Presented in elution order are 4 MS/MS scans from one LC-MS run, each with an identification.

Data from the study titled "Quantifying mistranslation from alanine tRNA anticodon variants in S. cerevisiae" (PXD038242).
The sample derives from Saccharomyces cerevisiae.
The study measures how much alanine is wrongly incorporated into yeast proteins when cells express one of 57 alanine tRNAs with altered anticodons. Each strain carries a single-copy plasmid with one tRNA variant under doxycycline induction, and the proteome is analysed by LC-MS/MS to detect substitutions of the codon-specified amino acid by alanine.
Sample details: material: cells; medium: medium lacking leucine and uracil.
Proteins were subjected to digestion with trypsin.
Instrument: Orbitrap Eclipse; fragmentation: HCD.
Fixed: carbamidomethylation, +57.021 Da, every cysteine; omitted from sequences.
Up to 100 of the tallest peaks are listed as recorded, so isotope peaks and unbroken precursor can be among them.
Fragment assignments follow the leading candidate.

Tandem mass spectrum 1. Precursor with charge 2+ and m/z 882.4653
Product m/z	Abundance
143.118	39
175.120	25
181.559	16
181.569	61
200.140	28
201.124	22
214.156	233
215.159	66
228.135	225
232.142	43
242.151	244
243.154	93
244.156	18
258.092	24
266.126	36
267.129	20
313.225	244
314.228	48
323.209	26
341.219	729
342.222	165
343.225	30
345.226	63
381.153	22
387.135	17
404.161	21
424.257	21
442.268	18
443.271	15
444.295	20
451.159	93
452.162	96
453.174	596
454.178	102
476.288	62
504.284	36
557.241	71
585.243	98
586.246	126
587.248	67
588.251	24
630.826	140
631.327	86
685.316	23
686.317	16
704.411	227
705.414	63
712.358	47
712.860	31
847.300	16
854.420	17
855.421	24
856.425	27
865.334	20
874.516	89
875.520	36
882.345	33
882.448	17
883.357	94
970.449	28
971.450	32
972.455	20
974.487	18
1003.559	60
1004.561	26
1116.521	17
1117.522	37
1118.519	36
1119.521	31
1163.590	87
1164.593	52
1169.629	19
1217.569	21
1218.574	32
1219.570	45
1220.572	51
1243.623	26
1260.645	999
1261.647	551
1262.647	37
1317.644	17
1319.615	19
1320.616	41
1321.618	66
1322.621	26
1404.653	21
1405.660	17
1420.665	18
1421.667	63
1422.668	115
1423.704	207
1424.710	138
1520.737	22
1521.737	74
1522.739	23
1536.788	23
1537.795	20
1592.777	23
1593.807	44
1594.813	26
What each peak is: y1 +R (175.12) | y2 +G (232.14) | y3 +L (345.23) | y4 +V (444.30) | y6 +PY (704.41) | y7 +K(ac) (874.52) | y8 +E (1003.56) | y9 +C (1163.59) | y10 +P (1260.65) | y10 2+ (630.83) | y11 +Y (1423.70) | y11 2+ (712.36) | y12 +I (1536.79) | y13 +G (1593.81) | b2 +K(ac)G (228.14) | b3 +I (341.22) | b4 +Y (504.28) | y10-NH3 (1243.62) | b3-H2O (323.21) | a1 (143.12) | a2 (200.14) | a3 (313.23) | a4 (476.29) | internal PC (258.09) | internal PCE (387.14) | internal PCEK(ac) (557.24) | a3 M+1 (314.23) | b3 M+1 (342.22) | b3 M+2 (343.23) | y10 2+ M+1 (631.33) | y6 M+1 (705.41) | y11 2+ M+1 (712.86) | y7 M+1 (875.52) | y8 M+1 (1004.56) | y9 M+1 (1164.59) | y10 M+1 (1261.65) | y10 M+2 (1262.65) | y11 M+1 (1424.71) | y12 M+1 (1537.80) | y13 M+1 (1594.81)
Shortlist:
1) K(ac)GIYPCEK(ac)PYVLGR - high, 90%
PTMs: acetylation on K1 and acetylation on K8
Precursor error: +4.8 ppm
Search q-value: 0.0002
Protein match: Probable quinone oxidoreductase (ZTA1, P38230)
Location: 56-69
Precursor neutral mass: 1762.916 Da

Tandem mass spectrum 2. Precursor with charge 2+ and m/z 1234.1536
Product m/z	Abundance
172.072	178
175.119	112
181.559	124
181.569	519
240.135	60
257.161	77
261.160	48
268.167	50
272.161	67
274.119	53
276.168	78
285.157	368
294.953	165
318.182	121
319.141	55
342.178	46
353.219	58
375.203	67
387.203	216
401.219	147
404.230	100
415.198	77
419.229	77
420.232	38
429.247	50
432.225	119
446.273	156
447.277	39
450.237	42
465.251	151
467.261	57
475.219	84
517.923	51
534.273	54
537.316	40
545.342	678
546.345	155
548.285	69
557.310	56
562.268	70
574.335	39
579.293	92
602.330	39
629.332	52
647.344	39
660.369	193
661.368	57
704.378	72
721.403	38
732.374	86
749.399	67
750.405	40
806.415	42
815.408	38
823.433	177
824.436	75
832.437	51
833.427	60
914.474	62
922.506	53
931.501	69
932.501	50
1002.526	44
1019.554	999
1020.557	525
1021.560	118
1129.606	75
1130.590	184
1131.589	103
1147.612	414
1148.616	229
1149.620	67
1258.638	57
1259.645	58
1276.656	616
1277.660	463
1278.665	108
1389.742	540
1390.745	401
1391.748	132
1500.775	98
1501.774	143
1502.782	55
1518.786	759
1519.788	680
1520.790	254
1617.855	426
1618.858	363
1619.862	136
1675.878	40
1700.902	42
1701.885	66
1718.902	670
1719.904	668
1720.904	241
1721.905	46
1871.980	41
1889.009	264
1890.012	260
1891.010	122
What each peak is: y1 +R (175.12) | y2 +T (276.17) | y3 +K(ac) (446.27) | y4 +V (545.34) | y5 +D (660.37) | y6 +Y (823.43) | y7 +V (922.51) | y8 +P (1019.55) | y9 +Q (1147.61) | y10 +E (1276.66) | y11 +I (1389.74) | y12 +E (1518.79) | y13 +V (1617.86) | y14 +T (1718.90) | y15 +K(ac) (1889.01) | b2 +GN (172.07) | b3 +L (285.16) | b4 +F (432.23) | b5 +F (579.29) | b6 +K(ac) (749.40) | y3-NH3 (429.25) | y8-NH3 (1002.53) | y9-H2O (1129.61) | y9-NH3 (1130.59) | y10-H2O (1258.64) | y12-H2O (1500.78) | y14-H2O (1700.90) | y14-NH3 (1701.89) | y15-NH3 (1871.98) | b4-NH3 (415.20) | b5-NH3 (562.27) | b6-NH3 (732.37) | b7-H2O (832.44) | b7-NH3 (833.43) | b8-H2O (931.50) | a3 (257.16) | a4 (404.23) | a6 (721.40) | internal LF (261.16) | internal K(ac)T (272.16) | internal FK(ac) (318.18) | internal NLF (375.20) | internal FK(ac)T-H2O (401.22) | internal FK(ac)T (419.23) | internal FFK(ac) (465.25) | internal PVYD (475.22) | internal FK(ac)T M+1 (420.23) | y3 M+1 (447.28) | y4 M+1 (546.35) | y5 M+1 (661.37) | b6 M+1 (750.41) | y6 M+1 (824.44) | b8-H2O M+1 (932.50) | y8 M+1 (1020.56) | y8 M+2 (1021.56) | y9-NH3 M+1 (1131.59) | y9 M+1 (1148.62) | y9 M+2 (1149.62) | y10-H2O M+1 (1259.65) | y10 M+1 (1277.66) | y10 M+2 (1278.67) | y11 M+1 (1390.75) | y11 M+2 (1391.75) | y12-H2O M+1 (1501.77) | y12-H2O M+2 (1502.78) | y12 M+1 (1519.79) | y12 M+2 (1520.79) | y13 M+1 (1618.86) | y13 M+2 (1619.86) | y14 M+1 (1719.90) | y14 M+2 (1720.90) | y14 M+3 (1721.91) | y15 M+1 (1890.01) | y15 M+2 (1891.01)
Shortlist:
1) GNLFFK(ac)TVEIEQPVYDVK(ac)TR - high, 90%
PTMs: acetylation on K6 and acetylation on K18
Precursor error: +5.3 ppm
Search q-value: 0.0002
Protein match: V-type proton ATPase subunit a, vacuolar isoform (VPH1, P32563)
Location: 209-228
Precursor neutral mass: 2466.293 Da

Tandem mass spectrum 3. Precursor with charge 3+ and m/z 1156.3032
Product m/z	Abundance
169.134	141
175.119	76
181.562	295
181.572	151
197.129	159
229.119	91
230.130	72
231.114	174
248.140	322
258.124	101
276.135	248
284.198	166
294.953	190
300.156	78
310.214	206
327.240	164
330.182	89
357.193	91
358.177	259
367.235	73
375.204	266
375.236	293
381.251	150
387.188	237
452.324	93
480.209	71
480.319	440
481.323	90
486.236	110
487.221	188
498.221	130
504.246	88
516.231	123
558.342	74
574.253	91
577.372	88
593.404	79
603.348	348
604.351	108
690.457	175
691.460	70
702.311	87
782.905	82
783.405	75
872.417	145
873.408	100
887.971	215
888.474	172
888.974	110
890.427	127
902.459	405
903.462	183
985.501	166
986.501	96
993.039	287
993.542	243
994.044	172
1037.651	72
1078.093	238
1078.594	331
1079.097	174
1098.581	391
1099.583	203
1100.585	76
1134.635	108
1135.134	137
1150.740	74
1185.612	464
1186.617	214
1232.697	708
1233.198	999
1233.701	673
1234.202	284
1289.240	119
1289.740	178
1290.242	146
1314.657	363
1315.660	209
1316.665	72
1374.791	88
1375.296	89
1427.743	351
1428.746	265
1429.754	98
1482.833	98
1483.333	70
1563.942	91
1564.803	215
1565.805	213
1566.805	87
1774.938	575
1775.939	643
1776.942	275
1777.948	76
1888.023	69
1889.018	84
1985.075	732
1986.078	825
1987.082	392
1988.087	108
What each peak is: y1 +R (175.12) | y3 +IS (375.24) | y5 +ID (603.35) | y8 +PSD (902.46) | y10 +PV (1098.58) | y11 +S (1185.61) | y12 +E (1314.66) | y13 +L (1427.74) | y14 +H (1564.80) | y14 2+ (782.91) | y16 +PL (1774.94) | y16 2+ (887.97) | y17 +L (1888.02) | y18 +P (1985.08) | y18 2+ (993.04) | y19 2+ +K(ac) (1078.09) | y20 2+ +I (1134.64) | y22 2+ +PV (1232.70) | y23 2+ +L (1289.24) | b2 +QF (276.14) | b3 +V (375.20) | b4 +E (504.25) | b7 +SEK(ac) (890.43) | b12 (1482.83) | b2-H2O (258.12) | b3-H2O (357.19) | b3-NH3 (358.18) | b4-H2O (486.24) | b4-NH3 (487.22) | b5-NH3 (574.25) | b6-H2O (702.31) | b7-H2O (872.42) | b7-NH3 (873.41) | b8-H2O (985.50) | a2 (248.14) | internal PV-CO (169.13) | internal PV (197.13) | internal VE (229.12) | internal K(ac)L (284.20) | internal EK(ac) (300.16) | internal LPV (310.21) | internal K(ac)LP (381.25) | internal SEK(ac) (387.19) | internal K(ac)LPV (480.32) | internal ESEK(ac) (516.23) | internal PLPLH (558.34) | internal PVIK(ac)P (577.37) | internal PVIK(ac)PL (690.46) | internal K(ac)LPV M+1 (481.32) | y5 M+1 (604.35) | internal PVIK(ac)PL M+1 (691.46) | y14 2+ M+1 (783.41) | y16 2+ M+1 (888.47) | y16 2+ M+2 (888.97) | y8 M+1 (903.46) | b8-H2O M+1 (986.50) | y18 2+ M+1 (993.54) | y18 2+ M+2 (994.04) | y19 2+ M+1 (1078.59) | y19 2+ M+2 (1079.10) | y10 M+1 (1099.58) | y10 M+2 (1100.59) | y20 2+ M+1 (1135.13) | y11 M+1 (1186.62) | y22 2+ M+1 (1233.20) | y22 2+ M+2 (1233.70) | y22 2+ M+3 (1234.20) | y23 2+ M+1 (1289.74) | y23 2+ M+2 (1290.24) | y12 M+1 (1315.66) | y12 M+2 (1316.67) | y13 M+1 (1428.75) | y13 M+2 (1429.75) | y14 M+1 (1565.81) | y14 M+2 (1566.81) | y16 M+1 (1775.94) | y16 M+2 (1776.94) | y16 M+3 (1777.95) | y17 M+1 (1889.02) | y18 M+1 (1986.08) | y18 M+2 (1987.08) | y18 M+3 (1988.09)
Shortlist:
1) QFVESEK(ac)LPVIK(ac)PLPLHLESPVPSDIDISR - high, 90%
PTMs: acetylation on K7 and acetylation on K12
Precursor error: +3.4 ppm
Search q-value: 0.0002
Protein match: C-1-tetrahydrofolate synthase, mitochondrial (MIS1, P09440)
Location: 323-352
Precursor neutral mass: 3465.888 Da

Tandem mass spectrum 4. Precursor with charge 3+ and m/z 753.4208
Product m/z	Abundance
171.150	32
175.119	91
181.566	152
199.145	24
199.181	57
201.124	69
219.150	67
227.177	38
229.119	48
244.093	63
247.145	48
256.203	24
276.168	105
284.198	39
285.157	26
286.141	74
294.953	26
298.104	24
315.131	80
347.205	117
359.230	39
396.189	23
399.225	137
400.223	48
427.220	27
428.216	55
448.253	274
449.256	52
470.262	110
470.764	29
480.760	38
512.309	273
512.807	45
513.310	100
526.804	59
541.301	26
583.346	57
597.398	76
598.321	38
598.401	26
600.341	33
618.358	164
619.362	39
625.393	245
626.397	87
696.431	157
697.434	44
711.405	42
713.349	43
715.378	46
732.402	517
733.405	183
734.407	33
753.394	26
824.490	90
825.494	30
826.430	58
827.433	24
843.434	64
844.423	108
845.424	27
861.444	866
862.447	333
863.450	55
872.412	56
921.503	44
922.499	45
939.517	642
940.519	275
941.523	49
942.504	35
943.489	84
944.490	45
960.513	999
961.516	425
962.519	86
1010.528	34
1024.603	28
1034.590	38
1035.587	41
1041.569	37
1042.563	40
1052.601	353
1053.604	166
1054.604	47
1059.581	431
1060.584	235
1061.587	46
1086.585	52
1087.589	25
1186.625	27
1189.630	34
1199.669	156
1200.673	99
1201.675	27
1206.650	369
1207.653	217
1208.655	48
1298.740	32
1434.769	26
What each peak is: y1 +R (175.12) | y2 +T (276.17) | y3 +A (347.21) | y4 +T (448.25) | y5 +K(ac) (618.36) | y6 +N (732.40) | y7 +E (861.44) | y8 +V (960.51) | y8 2+ (480.76) | y9 +V (1059.58) | y10 +F (1206.65) | y12 +DI (1434.77) | b2 +LL (227.18) | b4 +DK(ac) (512.31) | b5 +I (625.39) | b6 +A (696.43) | b7 +Q (824.49) | b8 +D (939.52) | b8 2+ (470.26) | b9 +I (1052.60) | b9 2+ (526.80) | b10 +F (1199.67) | b10 2+ (600.34) | b11 +V (1298.74) | b18 2+ (1042.56) | y6-NH3 (715.38) | y7-H2O (843.43) | y7-NH3 (844.42) | y8-H2O (942.50) | y8-NH3 (943.49) | y9-H2O (1041.57) | y10-NH3 (1189.63) | b8-H2O (921.50) | b8-NH3 (922.50) | b9-H2O (1034.59) | a2 (199.18) | a5 (597.40) | a9 (1024.60) | internal VV-CO (171.15) | internal VV (199.15) | internal LD-CO (201.12) | internal FV-CO (219.15) | internal LD (229.12) | internal QD (244.09) | internal FV (247.15) | internal K(ac)I-CO (256.20) | internal K(ac)I (284.20) | internal NK(ac) (285.16) | internal DK(ac) (286.14) | internal AQD (315.13) | internal LDK(ac) (399.23) | internal IAQD (428.22) | y4 M+1 (449.26) | b8 2+ M+1 (470.76) | b4 M+1 (513.31) | a5 M+1 (598.40) | y5 M+1 (619.36) | b5 M+1 (626.40) | b6 M+1 (697.43) | y6 M+1 (733.41) | y6 M+2 (734.41) | b7 M+1 (825.49) | y7-NH3 M+1 (845.42) | y7 M+1 (862.45) | y7 M+2 (863.45) | b8 M+1 (940.52) | b8 M+2 (941.52) | y8-NH3 M+1 (944.49) | y8 M+1 (961.52) | y8 M+2 (962.52) | b9-H2O M+1 (1035.59) | b9 M+1 (1053.60) | b9 M+2 (1054.60) | y9 M+1 (1060.58) | y9 M+2 (1061.59) | b10 M+1 (1200.67) | b10 M+2 (1201.68) | y10 M+1 (1207.65) | y10 M+2 (1208.66)
Shortlist:
1) LLDK(ac)IAQDIFVVENK(ac)TATR - high, 90%
PTMs: acetylation on K4 and acetylation on K15
Precursor error: +3.9 ppm
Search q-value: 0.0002
Protein match: ABC transporter ATP-binding protein ARB1 (ARB1, P40024)
Location: 574-592
Precursor neutral mass: 2257.241 Da